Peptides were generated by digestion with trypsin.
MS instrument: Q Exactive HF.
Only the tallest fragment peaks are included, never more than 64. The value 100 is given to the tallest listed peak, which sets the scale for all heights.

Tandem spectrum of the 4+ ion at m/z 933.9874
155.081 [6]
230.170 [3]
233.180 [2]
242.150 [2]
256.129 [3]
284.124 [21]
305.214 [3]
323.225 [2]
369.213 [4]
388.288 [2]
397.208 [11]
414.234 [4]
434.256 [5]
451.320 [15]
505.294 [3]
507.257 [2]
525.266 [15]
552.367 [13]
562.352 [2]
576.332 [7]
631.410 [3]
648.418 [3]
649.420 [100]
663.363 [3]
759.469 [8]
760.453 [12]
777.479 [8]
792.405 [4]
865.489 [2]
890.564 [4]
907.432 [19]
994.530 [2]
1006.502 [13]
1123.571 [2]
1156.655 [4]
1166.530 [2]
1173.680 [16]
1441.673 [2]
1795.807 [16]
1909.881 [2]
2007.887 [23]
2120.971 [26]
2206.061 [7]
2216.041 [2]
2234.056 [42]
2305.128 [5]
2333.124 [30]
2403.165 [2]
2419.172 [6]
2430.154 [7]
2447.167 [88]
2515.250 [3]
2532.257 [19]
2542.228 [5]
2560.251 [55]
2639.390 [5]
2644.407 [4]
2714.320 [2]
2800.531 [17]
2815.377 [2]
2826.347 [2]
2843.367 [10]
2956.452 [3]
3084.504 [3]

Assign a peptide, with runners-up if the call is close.
[TMTpro]-EAASEDVC[Carbamidomethyl]SAEEGRPDLLVNLPGELQPTK[TMTpro]
Posterior probability: 99%
Lower-ranked matches: none close

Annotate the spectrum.
y1 +K[TMTpro] at 451.320; y2 +T at 552.367; y3 +P at 649.420; y4 +Q at 777.479; y5 +L at 890.564; y8 +PGE at 1173.680; b1 +[TMTpro]-E at 434.256; b2 +A at 505.294; b3 +A at 576.332; b4 +S at 663.363; b5 +E at 792.405; b6 +D at 907.432; b7 +V at 1006.502; b8 +C[Carbamidomethyl] at 1166.530; b14 at 1795.807; b16 +PD at 2007.887; b17 +L at 2120.971; b18 +L at 2234.056; b19 +V at 2333.124; b20 +N at 2447.167; b21 +L at 2560.251; b23 +PG at 2714.320; b24 +E at 2843.367; b25 +L at 2956.452; b26 +Q at 3084.504; y3-H2O at 631.410; y4-H2O at 759.469; y4-NH3 at 760.453; y8-NH3 at 1156.655; b18-H2O at 2216.041; b20-NH3 at 2430.154; b21-H2O at 2542.228; b24-NH3 at 2826.347; a18 at 2206.061; a19 at 2305.128; a20 at 2419.172; a21 at 2532.257; a24 at 2815.377; internal-PG at 155.081; internal-LQ at 242.150; internal-PGE at 284.124; internal-LPGE at 397.208; internal-PGELQ at 525.266; whole tag at 305.214